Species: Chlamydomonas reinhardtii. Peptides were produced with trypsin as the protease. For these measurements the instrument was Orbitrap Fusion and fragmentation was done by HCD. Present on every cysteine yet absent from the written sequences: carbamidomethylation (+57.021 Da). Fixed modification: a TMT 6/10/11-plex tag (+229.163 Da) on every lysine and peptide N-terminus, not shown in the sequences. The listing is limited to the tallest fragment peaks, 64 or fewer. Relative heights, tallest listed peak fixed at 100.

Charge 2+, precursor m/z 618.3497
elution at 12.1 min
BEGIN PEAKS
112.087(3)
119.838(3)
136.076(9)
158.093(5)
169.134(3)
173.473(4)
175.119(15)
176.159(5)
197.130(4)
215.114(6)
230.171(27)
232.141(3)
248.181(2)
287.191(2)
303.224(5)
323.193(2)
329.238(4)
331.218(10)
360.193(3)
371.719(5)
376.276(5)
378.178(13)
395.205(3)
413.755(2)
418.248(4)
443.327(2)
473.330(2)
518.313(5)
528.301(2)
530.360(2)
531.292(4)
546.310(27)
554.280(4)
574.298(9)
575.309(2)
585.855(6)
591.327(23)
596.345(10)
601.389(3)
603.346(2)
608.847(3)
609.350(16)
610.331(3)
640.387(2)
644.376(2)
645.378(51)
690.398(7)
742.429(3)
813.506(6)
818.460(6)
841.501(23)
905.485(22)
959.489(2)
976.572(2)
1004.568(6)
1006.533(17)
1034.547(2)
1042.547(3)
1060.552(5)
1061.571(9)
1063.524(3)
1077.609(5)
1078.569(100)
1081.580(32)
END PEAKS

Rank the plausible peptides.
{"TSQVPVYGR": 0.99}

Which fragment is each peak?
175.12 y1
232.14 y2
395.21 y3
591.33 y5
690.40 y6
818.46 y7
905.49 y8
331.22 b1
418.25 b2
546.31 b3
645.38 b4
742.43 b5
841.50 b6
1004.57 b7
158.09 y1-NH3
215.11 y2-NH3
378.18 y3-NH3
574.30 y5-NH3
528.30 b3-H2O
303.22 a1
518.31 a3
813.51 a6
976.57 a7
609.35 precursor-H2O²⁺
169.13 internal-VP-CO
197.13 internal-VP
360.19 internal-PVY
112.09 imm R-NH3
136.08 imm Y
230.17 intact tag

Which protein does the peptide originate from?
Large ribosomal subunit protein uL5 (RPL11, P50881), residues 33 to 41; the same sequence is also encoded elsewhere (other genes: 1).

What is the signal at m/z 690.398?
The signal at m/z 690.398 corresponds to y6, namely the last 6 residues (VPVYGR), charge 1+.